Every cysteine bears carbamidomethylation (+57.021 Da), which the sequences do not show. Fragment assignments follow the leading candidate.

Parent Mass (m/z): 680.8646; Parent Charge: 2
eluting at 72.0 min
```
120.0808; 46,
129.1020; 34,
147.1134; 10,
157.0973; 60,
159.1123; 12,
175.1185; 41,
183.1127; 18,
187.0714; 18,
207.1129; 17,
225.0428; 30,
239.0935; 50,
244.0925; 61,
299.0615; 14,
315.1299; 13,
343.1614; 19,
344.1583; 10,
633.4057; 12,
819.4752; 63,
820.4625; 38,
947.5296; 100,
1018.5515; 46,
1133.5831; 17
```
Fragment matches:
120.0808	imm(F)
129.1020	a2
157.0973	b2
175.1185	y1
187.0714	int(AD)
244.0925	int(GAD)
315.1299	int(GADA)
343.1614	b4
633.4057	y5
819.4752	y7
947.5296	y9
1018.5515	y10
1133.5831	y11
Rank 1: VGADAGAGEFVVLR (99%)
Bonds covered: 7 of 13 | Residues whose order the peaks leave open: V1-G2, G6-A7, G8-E9, F10-L13

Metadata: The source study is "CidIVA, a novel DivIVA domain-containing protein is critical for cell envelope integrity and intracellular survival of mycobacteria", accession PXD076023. The study examines the function of DivIVA-domain proteins of Mycobacterium smegmatis, here the interaction partners of Msm5083 in lipid biogenesis. Anti-FLAG immunoprecipitates from a strain expressing 3XFLAG-tagged Msm5083 and from a control strain carrying the empty 3XFLAG vector, both grown 12 h, were compared in four biological replicates each. Sample details: organism: Mycobacterium smegmatis; material: cell lysate immunoprecipitate; treatment: anti-FLAG pull-down; time: 12 h growth. Proteolysis was carried out with trypsin. Note that the data were acquired on orbitrap with HCD fragmentation.